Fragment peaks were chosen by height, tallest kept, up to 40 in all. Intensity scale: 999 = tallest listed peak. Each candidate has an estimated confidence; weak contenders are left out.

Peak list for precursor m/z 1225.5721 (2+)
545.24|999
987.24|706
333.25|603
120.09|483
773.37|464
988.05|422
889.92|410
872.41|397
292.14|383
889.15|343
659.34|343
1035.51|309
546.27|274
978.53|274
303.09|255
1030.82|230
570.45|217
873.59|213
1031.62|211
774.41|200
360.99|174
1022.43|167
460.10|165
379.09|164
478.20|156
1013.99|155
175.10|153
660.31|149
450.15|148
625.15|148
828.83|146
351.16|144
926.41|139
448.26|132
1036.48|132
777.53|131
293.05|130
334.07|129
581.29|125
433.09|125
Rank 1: SGFVSPTSGPNANAQYVNNPDGTR [high, 99%]
Formula: C103H156N32O38
Monoisotopic mass: 2449.1258 Da
Precursor error: +1.6 ppm
Matched intensity: 62%
Cleavages seen: 11 of 23
From protein: TonB-dependent receptor (N4G62_11075, A0ABU5LRL9)
Residues: 302-325
Order taken from the database: S1-F3, P6-Q15, G22-T23
Annotation:
| m/z | ion |
|---|---|
| 120.09 | immonium F |
| 175.10 | y1 |
| 292.14 | b3 |
| 333.25 | y3 |
| 448.26 | y4 |
| 450.15 | a5 |
| 460.10 | b5-H2O |
| 478.20 | b5 |
| 545.24 | y5 |
| 546.27 | y5 isotope |
| 659.34 | y6 |
| 660.31 | y6 isotope |
| 773.37 | y7 |
| 774.41 | y7 isotope |
| 872.41 | y8 |
| 873.59 | y8 isotope |
| 987.24 | y19 2+ |
| 1030.82 | y20 2+ |
| 1035.51 | y9 |
| 1036.48 | y9 isotope |

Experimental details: The study's record names Rhizobium sp. Leaf68 and Sphingomonas sp. Leaf257. Cell pellets lysed in urea with sonication, reduced, alkylated, trypsin digested, C18 desalted; analysed by nanoUPLC on Orbitrap Fusion Tribrid, 3% ACN/0.1% FA resolubilization. Digestion was done with trypsin. Mass spectrometer Orbitrap Fusion, fragmentation HCD. Low-resolution MS/MS; allow 0.5 m/z on fragment masses.